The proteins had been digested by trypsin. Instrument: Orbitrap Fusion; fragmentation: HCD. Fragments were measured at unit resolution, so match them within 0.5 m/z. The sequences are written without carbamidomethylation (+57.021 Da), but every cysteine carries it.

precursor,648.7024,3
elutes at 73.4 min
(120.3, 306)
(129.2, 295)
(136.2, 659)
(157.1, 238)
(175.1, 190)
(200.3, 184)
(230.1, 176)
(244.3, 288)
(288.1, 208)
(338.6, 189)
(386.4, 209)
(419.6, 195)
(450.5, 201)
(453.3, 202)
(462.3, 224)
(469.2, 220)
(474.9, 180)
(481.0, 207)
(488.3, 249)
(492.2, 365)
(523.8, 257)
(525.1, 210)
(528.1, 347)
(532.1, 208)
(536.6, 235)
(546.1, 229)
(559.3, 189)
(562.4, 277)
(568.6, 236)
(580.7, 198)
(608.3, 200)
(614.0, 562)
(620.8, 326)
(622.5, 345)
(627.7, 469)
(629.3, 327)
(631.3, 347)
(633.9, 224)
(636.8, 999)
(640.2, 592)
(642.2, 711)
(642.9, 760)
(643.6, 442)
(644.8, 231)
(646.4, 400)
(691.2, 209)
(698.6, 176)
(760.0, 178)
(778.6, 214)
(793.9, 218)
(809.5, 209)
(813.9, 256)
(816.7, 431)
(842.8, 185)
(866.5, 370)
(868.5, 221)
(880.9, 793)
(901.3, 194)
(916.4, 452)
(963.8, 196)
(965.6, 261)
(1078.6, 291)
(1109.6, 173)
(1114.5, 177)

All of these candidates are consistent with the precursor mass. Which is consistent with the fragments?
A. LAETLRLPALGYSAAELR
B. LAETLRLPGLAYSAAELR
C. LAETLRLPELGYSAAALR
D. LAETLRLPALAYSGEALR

The answer is A.

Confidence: 99%
Identified fragments: 136.2 is imm Y, 157.1 is a2 or y1-H2O, 175.1 is y1, 288.1 is y2, 488.3 is y4, 559.3 is y5, 568.6 is b11 2+, 629.3 is y6-NH3, 631.3 is y12 2+, 642.9 is p-H2O 3+, 646.4 is y6, 809.5 is y7, 866.5 is y8, 880.9 is y16 2+, 916.4 is y17 2+, 965.6 is b9, 1078.6 is b10